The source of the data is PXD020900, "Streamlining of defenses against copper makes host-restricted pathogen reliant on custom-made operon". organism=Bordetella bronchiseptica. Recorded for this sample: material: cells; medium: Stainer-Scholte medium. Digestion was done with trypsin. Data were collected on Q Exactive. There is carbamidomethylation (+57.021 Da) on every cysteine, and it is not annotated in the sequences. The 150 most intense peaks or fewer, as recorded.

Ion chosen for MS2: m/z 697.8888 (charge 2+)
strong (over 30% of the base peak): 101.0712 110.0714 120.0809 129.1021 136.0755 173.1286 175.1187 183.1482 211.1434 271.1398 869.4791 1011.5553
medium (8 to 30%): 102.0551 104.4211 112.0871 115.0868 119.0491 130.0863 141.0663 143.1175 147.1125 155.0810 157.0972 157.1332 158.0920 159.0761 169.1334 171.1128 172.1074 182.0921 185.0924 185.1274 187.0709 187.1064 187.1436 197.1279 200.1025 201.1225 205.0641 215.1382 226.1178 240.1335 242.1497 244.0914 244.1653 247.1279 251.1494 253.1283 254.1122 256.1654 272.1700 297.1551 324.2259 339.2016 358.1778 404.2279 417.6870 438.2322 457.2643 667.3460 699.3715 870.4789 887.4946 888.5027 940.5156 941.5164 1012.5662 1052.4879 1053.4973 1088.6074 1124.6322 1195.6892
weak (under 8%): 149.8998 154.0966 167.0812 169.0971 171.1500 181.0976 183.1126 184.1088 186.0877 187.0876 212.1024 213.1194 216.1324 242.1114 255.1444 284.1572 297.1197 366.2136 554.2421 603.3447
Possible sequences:
  QAALAAGIEVAQPR (99%)
Backbone bonds with an ion: 7 of 13 | Source protein: Methionyl-tRNA formyltransferase (fmt, Q7WQS8) | Residues: 50-63 | Measured neutral mass: 1393.763 Da
Fragment ions: 101.0712 = a1, 1011.5553 = y10, 175.1187 = y1, 271.1398 = b3, 869.4791 = y8, 940.5156 = y9, 200.1025 = b2, 242.1497 = internal-AGI, 941.5164 = y9 isotope, 182.0921 = b2-H2O, 172.1074 = a2, 102.0551 = Imm-E, 1012.5662 = y10 isotope, 272.1700 = y2, 253.1283 = b3-H2O, 256.1654 = internal-AAL, 158.0920 = y1-NH3, 254.1122 = b3-NH3, 112.0871 = Imm-R-NH3, 297.1551 = internal-AQP, 1195.6892 = y12, 1124.6322 = y11, 870.4789 = y8 isotope, 438.2322 = b5-NH3, 255.1444 = y2-NH3, 366.2136 = b4-H2O